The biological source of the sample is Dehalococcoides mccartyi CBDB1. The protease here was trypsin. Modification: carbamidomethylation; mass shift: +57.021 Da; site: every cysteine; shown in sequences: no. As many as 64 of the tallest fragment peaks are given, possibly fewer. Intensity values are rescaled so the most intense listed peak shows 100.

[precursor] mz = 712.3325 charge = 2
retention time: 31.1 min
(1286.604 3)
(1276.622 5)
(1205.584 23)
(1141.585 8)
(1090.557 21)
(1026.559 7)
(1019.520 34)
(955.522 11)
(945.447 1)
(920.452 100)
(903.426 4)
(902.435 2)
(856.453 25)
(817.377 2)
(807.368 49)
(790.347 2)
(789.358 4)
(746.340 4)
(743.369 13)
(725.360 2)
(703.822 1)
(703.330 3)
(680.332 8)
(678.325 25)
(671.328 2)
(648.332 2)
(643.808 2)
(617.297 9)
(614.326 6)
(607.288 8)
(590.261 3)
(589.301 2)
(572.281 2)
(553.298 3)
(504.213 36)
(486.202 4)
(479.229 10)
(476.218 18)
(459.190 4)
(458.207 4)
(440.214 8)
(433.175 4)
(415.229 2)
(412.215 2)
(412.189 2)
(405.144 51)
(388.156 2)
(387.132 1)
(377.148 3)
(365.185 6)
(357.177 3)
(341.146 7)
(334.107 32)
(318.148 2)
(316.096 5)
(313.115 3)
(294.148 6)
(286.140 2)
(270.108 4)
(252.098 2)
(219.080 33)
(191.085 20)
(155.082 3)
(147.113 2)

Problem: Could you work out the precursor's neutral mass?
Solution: The neutral mass is 1422.650 Da, from (m/z − 1.00728) × 2.

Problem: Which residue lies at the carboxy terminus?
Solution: Lysine, K.

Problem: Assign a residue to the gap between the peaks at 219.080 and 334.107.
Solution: Delta = 115.027; match: aspartate (D) (residue mass 115.027).

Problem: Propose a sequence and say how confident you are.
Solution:
#1 M[Oxidation]ADAVIEAQNAM[Oxidation]K 99%

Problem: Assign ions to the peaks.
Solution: 147.113: y1 | 294.148: y2 | 365.185: y3 | 479.229: y4 | 607.288: y5 | 678.325: y6 | 807.368: y7 | 920.452: y8 | 1019.520: y9 | 1090.557: y10 | 1205.584: y11 | 1276.622: y12 | 219.080: b2 | 334.107: b3 | 405.144: b4 | 504.213: b5 | 617.297: b6 | 746.340: b7 | 817.377: b8 | 415.229: y4-CH4SO | 590.261: y5-NH3 | 614.326: y6-CH4SO | 743.369: y7-CH4SO | 789.358: y7-H2O | 790.347: y7-NH3 | 856.453: y8-CH4SO | 902.435: y8-H2O | 903.426: y8-NH3 | 955.522: y9-CH4SO | 1026.559: y10-CH4SO | 1141.585: y11-CH4SO | 155.082: b2-CH4SO | 270.108: b3-CH4SO | 316.096: b3-H2O | 341.146: b4-CH4SO | 387.132: b4-H2O | 440.214: b5-CH4SO | 486.202: b5-H2O | 553.298: b6-CH4SO | 191.085: a2 | 377.148: a4 | 476.218: a5 | 589.301: a6 | 680.332: p-CH4SO^2 | 703.330: p-H2O^2 | 703.822: p-NH3^2 | 286.140: DAV internal | 357.177: ADAV internal

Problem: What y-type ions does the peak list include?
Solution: y1, y2, y3, y4, y5, y6, y7, y8, y9, y10, y11 and y12.

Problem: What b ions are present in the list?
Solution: b2, b3, b4, b5, b6, b7 and b8.

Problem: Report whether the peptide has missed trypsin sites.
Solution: No missed cleavages.

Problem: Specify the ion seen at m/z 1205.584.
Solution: m/z 1205.584, ion y11, the last 11 residues (DAVIEAQNAMK), charge 1+.